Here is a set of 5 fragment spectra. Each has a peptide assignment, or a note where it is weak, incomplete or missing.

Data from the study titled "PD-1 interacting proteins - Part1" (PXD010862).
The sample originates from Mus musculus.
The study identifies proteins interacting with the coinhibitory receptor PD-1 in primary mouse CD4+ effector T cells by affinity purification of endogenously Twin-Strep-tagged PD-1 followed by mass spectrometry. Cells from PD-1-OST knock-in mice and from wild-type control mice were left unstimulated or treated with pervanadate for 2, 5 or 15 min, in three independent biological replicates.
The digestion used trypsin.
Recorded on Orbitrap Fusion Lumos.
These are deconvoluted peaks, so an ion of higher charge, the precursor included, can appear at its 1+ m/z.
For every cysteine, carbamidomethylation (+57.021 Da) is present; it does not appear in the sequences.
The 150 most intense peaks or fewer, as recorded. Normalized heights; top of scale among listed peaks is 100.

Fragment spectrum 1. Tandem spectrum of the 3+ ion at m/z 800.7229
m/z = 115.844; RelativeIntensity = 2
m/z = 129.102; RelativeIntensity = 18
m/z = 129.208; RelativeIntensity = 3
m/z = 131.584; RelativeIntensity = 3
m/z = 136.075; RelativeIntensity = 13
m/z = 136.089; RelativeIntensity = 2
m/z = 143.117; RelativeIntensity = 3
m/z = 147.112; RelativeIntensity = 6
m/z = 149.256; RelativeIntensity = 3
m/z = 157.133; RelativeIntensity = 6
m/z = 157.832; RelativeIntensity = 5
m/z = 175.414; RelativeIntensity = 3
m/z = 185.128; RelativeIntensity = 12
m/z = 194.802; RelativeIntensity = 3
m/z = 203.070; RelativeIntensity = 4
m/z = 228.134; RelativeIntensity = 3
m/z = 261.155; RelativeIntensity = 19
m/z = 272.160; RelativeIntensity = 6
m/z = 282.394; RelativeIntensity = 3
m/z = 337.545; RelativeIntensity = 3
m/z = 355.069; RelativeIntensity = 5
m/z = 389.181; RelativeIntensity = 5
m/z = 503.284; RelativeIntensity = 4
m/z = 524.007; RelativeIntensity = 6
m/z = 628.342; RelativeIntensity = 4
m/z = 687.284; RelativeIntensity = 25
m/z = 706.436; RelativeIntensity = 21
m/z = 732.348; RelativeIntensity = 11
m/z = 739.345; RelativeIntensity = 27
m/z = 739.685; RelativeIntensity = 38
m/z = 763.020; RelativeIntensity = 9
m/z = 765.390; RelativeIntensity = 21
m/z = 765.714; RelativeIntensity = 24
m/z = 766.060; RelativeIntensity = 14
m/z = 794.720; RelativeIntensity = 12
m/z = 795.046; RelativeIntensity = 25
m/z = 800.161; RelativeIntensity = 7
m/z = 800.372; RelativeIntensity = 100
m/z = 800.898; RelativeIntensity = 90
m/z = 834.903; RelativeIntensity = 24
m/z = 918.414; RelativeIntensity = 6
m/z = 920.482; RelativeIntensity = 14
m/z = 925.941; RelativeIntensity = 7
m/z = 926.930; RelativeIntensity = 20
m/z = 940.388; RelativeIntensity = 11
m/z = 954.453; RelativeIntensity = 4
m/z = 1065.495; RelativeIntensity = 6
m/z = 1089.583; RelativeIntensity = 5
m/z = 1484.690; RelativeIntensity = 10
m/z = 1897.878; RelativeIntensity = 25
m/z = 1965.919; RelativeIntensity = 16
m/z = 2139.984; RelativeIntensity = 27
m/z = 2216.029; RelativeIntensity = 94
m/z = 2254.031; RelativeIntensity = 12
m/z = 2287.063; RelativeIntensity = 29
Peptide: LASYLDKVRALEEANADLEVK, carrying an iron(III) ion in place of three protons (+52.911 Da) at an undetermined site
Assignment confidence: 35%
Other candidates: none of these (65%)
Measured neutral mass: 2399.147 Da
Assignments:
- y19, 2216.029
- y19³⁺ isotope, 739.685
- y20, 2287.063
- y19³⁺, 739.345
- precursor-NH3³⁺, 795.046
- y16²⁺, 926.930
- y1-H2O, 129.102
- y17, 1965.919
- imm Y, 136.075
- b2, 185.128
- b20, 2254.031
- precursor-H2O³⁺, 794.720
- y16-NH3²⁺, 918.414
- y1, 147.112
- a2, 157.133
- b3, 272.160

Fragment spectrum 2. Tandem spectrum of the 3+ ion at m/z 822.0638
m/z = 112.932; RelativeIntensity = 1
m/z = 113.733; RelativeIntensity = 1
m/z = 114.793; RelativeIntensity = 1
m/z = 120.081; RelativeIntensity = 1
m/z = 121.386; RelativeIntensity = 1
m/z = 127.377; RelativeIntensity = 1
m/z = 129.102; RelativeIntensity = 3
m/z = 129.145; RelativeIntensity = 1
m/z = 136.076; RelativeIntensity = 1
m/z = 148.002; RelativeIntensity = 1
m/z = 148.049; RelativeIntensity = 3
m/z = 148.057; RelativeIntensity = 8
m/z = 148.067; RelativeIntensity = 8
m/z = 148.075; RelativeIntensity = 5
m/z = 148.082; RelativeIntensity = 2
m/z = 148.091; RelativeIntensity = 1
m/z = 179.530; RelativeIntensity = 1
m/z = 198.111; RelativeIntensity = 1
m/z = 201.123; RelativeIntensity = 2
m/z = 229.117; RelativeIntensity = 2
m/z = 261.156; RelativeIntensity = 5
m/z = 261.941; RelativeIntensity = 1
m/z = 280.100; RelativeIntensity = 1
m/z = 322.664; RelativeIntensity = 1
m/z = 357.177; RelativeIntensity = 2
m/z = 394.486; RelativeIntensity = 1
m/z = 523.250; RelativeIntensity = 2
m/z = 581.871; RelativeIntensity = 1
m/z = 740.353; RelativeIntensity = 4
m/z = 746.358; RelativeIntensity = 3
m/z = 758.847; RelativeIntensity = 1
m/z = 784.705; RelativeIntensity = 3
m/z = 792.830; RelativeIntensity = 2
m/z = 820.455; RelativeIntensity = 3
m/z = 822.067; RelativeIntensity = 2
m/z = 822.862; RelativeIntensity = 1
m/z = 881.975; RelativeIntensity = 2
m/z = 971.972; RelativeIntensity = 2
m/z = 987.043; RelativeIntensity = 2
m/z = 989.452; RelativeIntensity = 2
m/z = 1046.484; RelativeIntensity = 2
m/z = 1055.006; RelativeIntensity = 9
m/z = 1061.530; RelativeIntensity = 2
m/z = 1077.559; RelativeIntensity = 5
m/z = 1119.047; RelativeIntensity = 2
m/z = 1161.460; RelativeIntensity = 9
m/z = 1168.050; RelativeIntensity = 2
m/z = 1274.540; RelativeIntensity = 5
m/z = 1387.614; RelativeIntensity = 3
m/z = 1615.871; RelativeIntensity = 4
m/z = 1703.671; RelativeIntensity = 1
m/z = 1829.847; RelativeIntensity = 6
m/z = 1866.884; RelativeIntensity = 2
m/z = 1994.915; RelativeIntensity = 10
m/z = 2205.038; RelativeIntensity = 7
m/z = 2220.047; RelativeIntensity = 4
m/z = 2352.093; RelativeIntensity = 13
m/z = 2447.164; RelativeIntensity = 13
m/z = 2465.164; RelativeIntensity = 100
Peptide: IDQLECDHQLIQEALIFDNK, carrying a sodium ion in place of a proton (+21.982 Da) at an undetermined site
Assignment confidence: 40%
Other candidates: none of these (60%)
Measured neutral mass: 2463.170 Da
Assignments:
- y16, 1994.915
- b9, 1161.460
- y2, 261.156
- b10, 1274.540
- y9, 1077.559
- y1-H2O, 129.102
- y7, 820.455
- b11, 1387.614
- b3, 357.177
- a2, 201.123
- y4, 523.250
- precursor³⁺, 822.067
- y16-NH3²⁺, 989.452
- b2, 229.117
- imm F, 120.081

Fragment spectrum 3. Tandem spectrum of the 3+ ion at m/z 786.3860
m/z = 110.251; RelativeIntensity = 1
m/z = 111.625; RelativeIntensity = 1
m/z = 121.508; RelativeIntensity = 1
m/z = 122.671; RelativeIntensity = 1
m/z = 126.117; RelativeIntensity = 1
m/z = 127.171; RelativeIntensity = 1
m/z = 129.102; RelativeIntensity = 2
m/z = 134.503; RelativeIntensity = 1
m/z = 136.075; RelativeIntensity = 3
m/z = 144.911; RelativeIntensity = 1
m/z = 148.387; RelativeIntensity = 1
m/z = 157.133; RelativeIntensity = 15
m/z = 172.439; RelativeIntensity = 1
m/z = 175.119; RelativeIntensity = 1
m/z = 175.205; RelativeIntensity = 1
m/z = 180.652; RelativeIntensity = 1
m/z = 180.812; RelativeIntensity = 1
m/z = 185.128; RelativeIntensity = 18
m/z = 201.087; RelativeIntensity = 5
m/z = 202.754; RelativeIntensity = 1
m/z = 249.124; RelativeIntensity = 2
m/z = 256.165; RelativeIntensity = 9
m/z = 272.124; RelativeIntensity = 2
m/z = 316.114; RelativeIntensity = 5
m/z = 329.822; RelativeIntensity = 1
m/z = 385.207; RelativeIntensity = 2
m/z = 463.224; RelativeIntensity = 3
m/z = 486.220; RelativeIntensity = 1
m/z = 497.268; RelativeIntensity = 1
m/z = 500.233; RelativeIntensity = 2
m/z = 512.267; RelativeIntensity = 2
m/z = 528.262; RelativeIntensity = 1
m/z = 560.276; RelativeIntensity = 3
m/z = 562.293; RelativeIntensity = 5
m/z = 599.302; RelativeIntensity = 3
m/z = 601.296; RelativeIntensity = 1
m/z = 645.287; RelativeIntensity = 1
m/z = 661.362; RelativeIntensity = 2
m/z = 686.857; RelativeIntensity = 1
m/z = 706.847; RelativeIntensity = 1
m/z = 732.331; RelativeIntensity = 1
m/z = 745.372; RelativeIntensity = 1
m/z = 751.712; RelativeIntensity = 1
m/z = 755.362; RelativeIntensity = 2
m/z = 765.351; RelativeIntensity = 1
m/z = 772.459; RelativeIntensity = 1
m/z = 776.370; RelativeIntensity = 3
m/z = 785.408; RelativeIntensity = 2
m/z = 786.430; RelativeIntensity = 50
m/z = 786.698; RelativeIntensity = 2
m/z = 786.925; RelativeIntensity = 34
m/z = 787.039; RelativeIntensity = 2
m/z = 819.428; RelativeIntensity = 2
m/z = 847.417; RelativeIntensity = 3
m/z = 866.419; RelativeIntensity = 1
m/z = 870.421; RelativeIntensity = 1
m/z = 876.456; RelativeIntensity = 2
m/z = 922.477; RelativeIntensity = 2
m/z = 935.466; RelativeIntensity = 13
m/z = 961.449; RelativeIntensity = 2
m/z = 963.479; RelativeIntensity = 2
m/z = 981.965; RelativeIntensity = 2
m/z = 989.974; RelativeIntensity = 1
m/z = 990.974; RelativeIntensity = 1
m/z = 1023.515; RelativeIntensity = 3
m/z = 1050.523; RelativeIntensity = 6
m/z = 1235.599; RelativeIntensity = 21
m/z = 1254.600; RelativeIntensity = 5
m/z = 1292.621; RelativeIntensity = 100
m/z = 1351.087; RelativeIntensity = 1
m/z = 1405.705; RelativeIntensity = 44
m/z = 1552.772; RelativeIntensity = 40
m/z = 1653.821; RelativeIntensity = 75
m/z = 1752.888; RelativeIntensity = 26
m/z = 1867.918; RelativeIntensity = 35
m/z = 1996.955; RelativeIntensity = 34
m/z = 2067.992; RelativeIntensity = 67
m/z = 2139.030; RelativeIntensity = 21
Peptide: not identified
Measured neutral mass: 2356.136 Da

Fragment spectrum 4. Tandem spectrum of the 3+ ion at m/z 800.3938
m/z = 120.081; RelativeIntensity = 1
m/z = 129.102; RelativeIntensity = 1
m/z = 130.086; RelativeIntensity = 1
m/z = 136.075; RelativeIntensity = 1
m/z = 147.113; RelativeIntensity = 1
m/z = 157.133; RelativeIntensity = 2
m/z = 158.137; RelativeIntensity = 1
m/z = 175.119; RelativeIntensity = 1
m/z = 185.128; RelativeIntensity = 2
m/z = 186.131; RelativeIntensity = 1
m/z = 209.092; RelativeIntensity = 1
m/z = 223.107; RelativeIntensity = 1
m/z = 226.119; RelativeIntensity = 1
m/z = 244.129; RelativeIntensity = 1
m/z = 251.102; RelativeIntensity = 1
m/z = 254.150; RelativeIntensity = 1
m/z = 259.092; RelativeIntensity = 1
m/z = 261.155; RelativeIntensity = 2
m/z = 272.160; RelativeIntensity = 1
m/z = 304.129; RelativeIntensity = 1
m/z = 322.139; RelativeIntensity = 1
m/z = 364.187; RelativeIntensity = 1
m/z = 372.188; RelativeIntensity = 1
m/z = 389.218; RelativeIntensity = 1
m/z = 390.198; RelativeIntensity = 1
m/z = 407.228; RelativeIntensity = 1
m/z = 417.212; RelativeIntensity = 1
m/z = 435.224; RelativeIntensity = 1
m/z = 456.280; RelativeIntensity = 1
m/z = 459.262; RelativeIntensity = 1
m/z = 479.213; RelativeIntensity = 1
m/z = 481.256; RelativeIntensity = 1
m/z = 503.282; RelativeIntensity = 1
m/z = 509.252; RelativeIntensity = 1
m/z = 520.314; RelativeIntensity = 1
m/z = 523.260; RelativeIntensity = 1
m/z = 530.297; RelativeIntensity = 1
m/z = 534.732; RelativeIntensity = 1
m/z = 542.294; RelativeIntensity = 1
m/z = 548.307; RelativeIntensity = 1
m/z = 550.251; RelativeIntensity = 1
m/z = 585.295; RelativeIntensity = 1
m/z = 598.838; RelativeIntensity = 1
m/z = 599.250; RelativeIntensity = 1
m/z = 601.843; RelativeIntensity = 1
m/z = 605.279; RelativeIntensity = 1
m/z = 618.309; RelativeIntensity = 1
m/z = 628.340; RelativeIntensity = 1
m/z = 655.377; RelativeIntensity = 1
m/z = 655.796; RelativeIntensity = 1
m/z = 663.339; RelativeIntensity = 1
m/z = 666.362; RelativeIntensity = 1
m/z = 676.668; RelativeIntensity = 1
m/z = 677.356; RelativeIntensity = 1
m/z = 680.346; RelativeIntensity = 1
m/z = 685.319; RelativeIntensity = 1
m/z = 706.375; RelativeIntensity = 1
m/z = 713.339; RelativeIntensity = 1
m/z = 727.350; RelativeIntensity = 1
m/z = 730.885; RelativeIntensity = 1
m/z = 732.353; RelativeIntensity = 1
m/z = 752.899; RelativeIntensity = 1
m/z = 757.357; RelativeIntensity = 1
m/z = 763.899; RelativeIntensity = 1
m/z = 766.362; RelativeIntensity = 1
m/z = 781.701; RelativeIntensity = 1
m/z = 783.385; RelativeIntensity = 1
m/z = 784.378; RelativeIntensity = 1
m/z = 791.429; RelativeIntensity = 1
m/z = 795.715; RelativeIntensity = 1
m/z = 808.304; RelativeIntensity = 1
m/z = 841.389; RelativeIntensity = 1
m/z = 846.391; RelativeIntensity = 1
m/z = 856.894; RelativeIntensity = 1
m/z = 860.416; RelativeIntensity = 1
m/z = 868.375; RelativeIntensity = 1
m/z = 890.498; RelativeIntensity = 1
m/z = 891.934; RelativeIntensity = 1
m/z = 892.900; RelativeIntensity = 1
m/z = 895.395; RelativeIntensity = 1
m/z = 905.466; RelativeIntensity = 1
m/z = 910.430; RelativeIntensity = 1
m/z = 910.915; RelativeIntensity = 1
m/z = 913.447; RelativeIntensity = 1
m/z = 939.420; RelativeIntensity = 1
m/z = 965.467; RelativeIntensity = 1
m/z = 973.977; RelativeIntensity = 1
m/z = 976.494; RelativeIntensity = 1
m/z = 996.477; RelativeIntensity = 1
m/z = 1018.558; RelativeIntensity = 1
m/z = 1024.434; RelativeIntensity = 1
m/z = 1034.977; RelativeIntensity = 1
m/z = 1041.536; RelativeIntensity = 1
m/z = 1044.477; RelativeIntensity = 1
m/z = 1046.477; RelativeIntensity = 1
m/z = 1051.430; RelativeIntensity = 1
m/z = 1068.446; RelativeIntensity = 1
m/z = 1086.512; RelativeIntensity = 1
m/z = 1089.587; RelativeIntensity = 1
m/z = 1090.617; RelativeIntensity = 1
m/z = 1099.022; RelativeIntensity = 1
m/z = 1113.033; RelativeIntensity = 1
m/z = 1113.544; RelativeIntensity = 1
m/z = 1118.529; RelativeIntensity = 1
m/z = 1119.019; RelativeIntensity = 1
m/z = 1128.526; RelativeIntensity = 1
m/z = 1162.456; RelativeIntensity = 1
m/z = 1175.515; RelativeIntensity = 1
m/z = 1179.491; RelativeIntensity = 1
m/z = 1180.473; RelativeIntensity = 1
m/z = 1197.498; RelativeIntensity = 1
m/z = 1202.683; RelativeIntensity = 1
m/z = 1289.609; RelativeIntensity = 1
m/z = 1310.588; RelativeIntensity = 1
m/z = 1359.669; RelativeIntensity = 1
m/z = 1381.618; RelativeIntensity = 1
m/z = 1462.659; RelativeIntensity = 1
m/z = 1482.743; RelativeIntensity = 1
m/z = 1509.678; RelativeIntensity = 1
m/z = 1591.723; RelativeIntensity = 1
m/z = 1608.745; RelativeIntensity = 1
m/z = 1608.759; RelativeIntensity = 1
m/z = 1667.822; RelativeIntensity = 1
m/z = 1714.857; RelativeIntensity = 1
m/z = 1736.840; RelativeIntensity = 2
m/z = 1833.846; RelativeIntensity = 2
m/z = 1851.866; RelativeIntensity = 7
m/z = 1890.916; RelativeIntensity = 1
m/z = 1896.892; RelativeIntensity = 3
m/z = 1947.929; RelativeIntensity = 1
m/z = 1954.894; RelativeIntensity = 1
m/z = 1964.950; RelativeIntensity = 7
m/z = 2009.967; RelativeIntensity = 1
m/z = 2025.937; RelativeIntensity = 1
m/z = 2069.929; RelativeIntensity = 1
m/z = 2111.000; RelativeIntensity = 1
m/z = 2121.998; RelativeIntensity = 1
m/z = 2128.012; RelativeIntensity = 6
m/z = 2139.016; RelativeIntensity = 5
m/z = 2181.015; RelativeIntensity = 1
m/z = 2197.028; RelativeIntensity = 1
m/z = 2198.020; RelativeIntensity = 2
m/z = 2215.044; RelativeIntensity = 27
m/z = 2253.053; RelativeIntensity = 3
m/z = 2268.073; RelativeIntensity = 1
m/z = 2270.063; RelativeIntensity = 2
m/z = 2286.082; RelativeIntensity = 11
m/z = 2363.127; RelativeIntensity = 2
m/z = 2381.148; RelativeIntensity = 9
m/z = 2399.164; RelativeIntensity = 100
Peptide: LASYLDKVQALEEANNDLENK with a sodium ion in place of a proton (+21.982 Da) (unlocalised)
Assignment confidence: 90%
Measured neutral mass: 2398.160 Da
Assignments:
- precursor, 2399.164
- y19, 2215.044
- y20, 2286.082
- y17, 1964.950
- y16, 1851.866
- y18, 2128.012
- b19, 2139.016
- b17, 1896.892
- b20, 2253.053
- y19-NH3, 2198.020
- b2, 185.128
- a2, 157.133
- y15, 1736.840
- y2, 261.155
- y16-H2O, 1833.846
- y14, 1608.745
- y19-H2O, 2197.028
- y18-NH3, 2111.000
- y10, 1197.498
- y4, 503.282
- b3, 272.160
- b18, 2009.967
- y12, 1381.618
- b10, 1089.587
- y17-NH3, 1947.929
- y1-H2O, 129.102
- y7, 846.391
- y20-H2O, 2268.073
- y13, 1509.678
- b15, 1667.822
- y9, 1068.446
- b13, 1482.743
- y19-H2O²⁺, 1099.022
- b4, 435.224
- b4-H2O, 417.212
- b9, 1018.558
- y1, 147.113
- b8, 890.498
- a4, 407.228
- b19-NH3, 2121.998
- internal SY-CO, 223.107
- y11, 1310.588
- internal SY, 251.102
- y3, 390.198
- imm Y, 136.075
- b3-H2O, 254.150
- b5, 548.307
- y10-NH3, 1180.473
- y2-NH3, 244.129
- y3-H2O, 372.188
- a5, 520.314
- y14-NH3, 1591.723
- b20-NH3²⁺, 1118.529
- y11²⁺, 655.796
- y9-NH3, 1051.430
- y9²⁺, 534.732
- y17-H2O²⁺, 973.977
- internal SYLD, 479.213
- b11, 1202.683
- y1-NH3, 130.086
- y6, 732.353
- b6, 663.339
- b7, 791.429
- internal SYL, 364.187
- a2 isotope, 158.137
- y10²⁺, 599.250
- b5-H2O, 530.297
- internal ASY, 322.139
- y5, 618.309
- y15-NH3²⁺, 860.416
- b11²⁺, 601.843
- internal ASY-H2O, 304.129
- b2 isotope, 186.131
- y10-H2O, 1179.491
- internal LDKV, 456.280
- b12²⁺, 666.362

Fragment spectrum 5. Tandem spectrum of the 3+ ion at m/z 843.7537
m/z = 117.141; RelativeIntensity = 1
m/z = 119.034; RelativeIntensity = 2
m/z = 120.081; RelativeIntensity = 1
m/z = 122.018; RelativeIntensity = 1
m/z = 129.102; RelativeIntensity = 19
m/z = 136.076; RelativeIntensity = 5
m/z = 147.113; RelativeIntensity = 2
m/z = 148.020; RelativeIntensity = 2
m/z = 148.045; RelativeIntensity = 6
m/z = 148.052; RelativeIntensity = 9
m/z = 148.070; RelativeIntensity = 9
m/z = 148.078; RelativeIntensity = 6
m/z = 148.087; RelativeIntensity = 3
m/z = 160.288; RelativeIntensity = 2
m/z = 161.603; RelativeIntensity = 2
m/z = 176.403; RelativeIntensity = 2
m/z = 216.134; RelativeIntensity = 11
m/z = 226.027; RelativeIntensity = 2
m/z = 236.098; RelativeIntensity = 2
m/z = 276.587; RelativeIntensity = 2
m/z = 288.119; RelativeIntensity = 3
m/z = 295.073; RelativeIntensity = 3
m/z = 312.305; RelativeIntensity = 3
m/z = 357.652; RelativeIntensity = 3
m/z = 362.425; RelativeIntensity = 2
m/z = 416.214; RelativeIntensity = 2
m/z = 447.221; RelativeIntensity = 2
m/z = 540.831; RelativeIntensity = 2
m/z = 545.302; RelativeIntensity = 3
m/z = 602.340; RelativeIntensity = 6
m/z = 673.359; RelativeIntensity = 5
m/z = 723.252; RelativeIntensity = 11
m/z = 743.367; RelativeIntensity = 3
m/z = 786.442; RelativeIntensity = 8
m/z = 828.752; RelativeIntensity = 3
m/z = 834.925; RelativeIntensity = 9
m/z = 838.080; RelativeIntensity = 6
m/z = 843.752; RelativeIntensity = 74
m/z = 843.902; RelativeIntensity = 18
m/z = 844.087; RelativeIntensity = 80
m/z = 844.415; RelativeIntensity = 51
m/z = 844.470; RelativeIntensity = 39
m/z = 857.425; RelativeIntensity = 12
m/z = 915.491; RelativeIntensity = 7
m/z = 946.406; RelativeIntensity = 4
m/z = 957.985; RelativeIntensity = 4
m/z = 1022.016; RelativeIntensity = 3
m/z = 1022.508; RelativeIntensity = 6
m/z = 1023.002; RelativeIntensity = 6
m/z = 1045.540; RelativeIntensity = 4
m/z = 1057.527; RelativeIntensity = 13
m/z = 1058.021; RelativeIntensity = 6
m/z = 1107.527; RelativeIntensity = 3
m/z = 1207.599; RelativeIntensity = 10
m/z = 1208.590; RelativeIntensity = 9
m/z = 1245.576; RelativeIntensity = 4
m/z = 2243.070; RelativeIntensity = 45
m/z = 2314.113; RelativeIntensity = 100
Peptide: SKAEAESLYQSKYEELQIT[Formyl]AGR
Assignment confidence: 85%
Other candidates: none of these (15%)
Error: -0.1 ppm | Intensity explained: 68% | Measured neutral mass: 2528.239 Da
Assignments:
- y20, 2314.113
- precursor³⁺ isotope, 844.087
- precursor³⁺, 843.752
- precursor³⁺ 2nd isotope, 844.415
- y19, 2243.070
- y18²⁺, 1057.527
- y14²⁺, 857.425
- b2, 216.134
- y10, 1207.599
- y7, 786.442
- y8, 915.491
- precursor-NH3³⁺, 838.080
- y18²⁺ isotope, 1058.021
- imm Y, 136.076
- y6, 673.359
- b10, 1107.527
- y5, 545.302
- y17²⁺, 1022.016
- b13²⁺, 743.367
- internal AES, 288.119
- b4, 416.214